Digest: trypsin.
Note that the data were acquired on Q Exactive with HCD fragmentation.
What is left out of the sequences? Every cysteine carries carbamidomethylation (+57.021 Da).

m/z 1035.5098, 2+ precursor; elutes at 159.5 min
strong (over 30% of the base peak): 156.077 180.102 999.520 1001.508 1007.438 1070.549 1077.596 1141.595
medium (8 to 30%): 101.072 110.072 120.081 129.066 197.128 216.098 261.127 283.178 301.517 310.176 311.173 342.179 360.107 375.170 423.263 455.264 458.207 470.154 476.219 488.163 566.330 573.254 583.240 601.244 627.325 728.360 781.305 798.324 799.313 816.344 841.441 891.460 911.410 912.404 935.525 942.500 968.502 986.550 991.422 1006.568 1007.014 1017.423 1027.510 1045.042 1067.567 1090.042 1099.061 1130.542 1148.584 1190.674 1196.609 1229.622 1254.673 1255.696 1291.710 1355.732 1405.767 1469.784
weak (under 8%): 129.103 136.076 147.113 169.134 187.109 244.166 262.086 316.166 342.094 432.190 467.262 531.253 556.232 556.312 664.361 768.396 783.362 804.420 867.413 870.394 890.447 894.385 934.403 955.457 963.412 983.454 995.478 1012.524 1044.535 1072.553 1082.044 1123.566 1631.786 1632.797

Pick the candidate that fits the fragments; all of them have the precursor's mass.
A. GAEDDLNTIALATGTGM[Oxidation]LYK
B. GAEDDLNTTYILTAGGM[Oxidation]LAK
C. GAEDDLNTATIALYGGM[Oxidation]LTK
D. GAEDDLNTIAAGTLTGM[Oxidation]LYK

D = GAEDDLNTIAAGTLTGM[Oxidation]LYK.

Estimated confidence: 99%
Explained peaks:
101.072,a2
129.066,b2
129.103,y1-18
136.076,Imm-Y
147.113,y1
310.176,y2
342.094,EDD-18 internal
360.107,EDD internal
423.263,y3
470.154,b5-18
488.163,b5
573.254,a6
583.240,b6-18
601.244,b6
627.325,y5
728.360,y6
798.324,b8-18
799.313,b8-17
816.344,b8
841.441,y7
911.410,b9-18
912.404,b9-17
935.525,y9-64
942.500,y8
999.520,y9
1007.014,y19^2
1070.549,y10
1077.596,y11-64
1123.566,y11-18
1141.595,y11
1190.674,y12-64
1254.673,y12
1355.732,y13
1405.767,y14-64
1469.784,y14